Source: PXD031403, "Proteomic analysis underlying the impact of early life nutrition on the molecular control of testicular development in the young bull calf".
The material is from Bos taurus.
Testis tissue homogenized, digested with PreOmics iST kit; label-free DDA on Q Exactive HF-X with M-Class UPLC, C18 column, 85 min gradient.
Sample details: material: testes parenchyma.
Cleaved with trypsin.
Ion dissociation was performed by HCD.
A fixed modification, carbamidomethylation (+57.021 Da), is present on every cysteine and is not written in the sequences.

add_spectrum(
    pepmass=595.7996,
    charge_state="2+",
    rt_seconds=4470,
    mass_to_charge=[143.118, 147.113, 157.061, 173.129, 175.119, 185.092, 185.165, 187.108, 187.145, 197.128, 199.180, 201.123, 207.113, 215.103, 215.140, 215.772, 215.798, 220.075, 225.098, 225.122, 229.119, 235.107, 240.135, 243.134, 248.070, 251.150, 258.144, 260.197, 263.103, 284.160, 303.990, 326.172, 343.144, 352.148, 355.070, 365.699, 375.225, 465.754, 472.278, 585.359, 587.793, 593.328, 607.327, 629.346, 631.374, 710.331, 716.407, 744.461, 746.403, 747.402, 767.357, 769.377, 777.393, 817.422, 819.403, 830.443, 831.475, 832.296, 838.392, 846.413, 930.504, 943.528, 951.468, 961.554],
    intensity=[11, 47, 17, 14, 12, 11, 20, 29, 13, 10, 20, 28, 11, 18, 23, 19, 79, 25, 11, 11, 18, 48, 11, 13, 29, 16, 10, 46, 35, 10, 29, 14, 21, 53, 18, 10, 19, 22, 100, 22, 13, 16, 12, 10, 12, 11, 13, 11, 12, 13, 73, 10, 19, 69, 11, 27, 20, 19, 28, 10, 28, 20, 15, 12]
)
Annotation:
147.113,y1 +K
260.197,y2 +L
375.225,y3 +D
472.278,y4 +P
585.359,y5 +I
716.407,y6 +M
830.443,y7 +N
943.528,y8 +L
248.070,b2 +CS
343.144,b3-H2O
220.075,a2
326.172,int. IPD
Sequence: CSLNMIPDLK
How sure: 0.99
Modifications: only the fixed ones | Monoisotopic mass: 1189.5835 Da | Error: +0.9 ppm | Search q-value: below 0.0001 | From protein: Myoferlin (MYOF, F1N3I4) | Location: 1903-1912 | Measured neutral mass: 1189.585 Da